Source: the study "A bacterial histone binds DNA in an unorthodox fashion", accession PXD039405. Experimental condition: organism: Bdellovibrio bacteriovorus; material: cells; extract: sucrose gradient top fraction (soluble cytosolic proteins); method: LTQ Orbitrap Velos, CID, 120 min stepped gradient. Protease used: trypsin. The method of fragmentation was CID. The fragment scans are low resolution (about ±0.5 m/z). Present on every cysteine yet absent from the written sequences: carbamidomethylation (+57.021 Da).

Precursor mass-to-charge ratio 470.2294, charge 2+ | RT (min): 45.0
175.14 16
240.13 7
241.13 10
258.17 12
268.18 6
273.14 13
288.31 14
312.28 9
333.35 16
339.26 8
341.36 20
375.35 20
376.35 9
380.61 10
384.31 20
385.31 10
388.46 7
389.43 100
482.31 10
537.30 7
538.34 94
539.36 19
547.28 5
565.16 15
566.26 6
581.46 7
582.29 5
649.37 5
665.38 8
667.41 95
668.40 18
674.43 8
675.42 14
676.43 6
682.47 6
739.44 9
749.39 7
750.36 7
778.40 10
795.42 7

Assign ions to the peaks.
175.14 [y1], 288.31 [y2], 375.35 [y3], 538.34 [y4], 667.41 [y5], 795.42 [y6], 273.14 [b3], 565.16 [b5], 649.37 [y5-H2O], 778.40 [y6-NH3], 389.43 [y6-H2O²⁺], 547.28 [b5-H2O], 537.30 [a5], 539.36 [y4 iso1], 566.26 [b5 iso1], 668.40 [y5 iso1]

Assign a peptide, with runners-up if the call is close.
SGQEYSLR (confident)

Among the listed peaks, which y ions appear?
y1, y2, y3, y4, y5 and y6.

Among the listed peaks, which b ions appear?
b3 and b5.

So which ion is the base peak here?
The signal at m/z 389.43 corresponds to y6-H2O²⁺, namely the last 6 residues (QEYSLR), charge 2+ after loss of water.

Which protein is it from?
Thiosulfate sulfurtransferase (sseA, Q6MKQ0, Bdellovibrio bacteriovorus), residues 192 to 199.